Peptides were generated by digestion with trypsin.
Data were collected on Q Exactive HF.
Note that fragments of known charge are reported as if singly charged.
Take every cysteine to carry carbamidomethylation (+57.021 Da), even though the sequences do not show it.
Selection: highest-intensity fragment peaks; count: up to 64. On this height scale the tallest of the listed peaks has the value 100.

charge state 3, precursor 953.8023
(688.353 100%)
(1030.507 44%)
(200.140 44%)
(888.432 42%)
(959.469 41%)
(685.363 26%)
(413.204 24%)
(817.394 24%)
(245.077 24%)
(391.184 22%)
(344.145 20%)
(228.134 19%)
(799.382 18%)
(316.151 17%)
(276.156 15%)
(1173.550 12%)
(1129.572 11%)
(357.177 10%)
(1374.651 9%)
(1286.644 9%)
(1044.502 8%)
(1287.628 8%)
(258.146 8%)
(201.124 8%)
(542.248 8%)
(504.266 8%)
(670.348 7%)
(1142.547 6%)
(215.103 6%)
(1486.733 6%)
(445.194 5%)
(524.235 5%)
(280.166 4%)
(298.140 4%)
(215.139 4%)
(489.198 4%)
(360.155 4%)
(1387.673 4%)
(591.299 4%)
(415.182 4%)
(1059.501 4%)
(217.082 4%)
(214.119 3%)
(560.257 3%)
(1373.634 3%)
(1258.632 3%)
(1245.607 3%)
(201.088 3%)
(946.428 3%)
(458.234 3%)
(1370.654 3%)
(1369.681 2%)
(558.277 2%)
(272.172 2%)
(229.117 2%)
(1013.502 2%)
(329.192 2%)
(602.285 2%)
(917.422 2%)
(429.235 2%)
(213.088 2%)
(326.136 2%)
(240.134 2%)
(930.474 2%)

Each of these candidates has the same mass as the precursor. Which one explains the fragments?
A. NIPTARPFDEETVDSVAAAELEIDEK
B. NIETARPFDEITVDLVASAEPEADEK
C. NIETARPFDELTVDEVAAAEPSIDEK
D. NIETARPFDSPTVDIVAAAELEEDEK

C (NIETARPFDELTVDEVAAAEPSIDEK). The counts of b and y ions that match are 4 for A, 12 for B, 18 for C and 7 for D.

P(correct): 99%
Peak annotations: 200.140 (a2) | 201.088 (internal AE) | 201.124 (internal TV) | 214.119 (internal AAA) | 215.103 (internal VD) | 215.139 (internal LT) | 217.082 (internal DE-28) | 228.134 (b2) | 229.117 (internal EV) | 245.077 (internal DE) | 258.146 (y2-18) | 276.156 (y2) | 298.140 (internal AEP) | 316.151 (internal TVD) | 326.136 (internal VDE-18) | 329.192 (internal TAR) | 344.145 (internal VDE) | 357.177 (b3) | 360.155 (internal PFD) | 391.184 (y3) | 413.204 (internal PSID) | 415.182 (internal DEVA) | 429.235 (internal LTVD) | 445.194 (internal TVDE) | 458.234 (internal ETAR) | 489.198 (internal PFDE) | 504.266 (y4) | 542.248 (internal PSIDE) | 591.299 (y5) | 602.285 (internal PFDEL) | 670.348 (y6-18) | 685.363 (b6) | 688.353 (y6) | 799.382 (y7-18) | 817.394 (y7) | 888.432 (y8) | 959.469 (y9) | 1013.502 (b19-17^2) | 1030.507 (y10) | 1044.502 (b9) | 1129.572 (y11) | 1173.550 (b10) | 1286.644 (b11) | 1369.681 (b12-18) | 1370.654 (b12-17) | 1373.634 (y13) | 1387.673 (b12)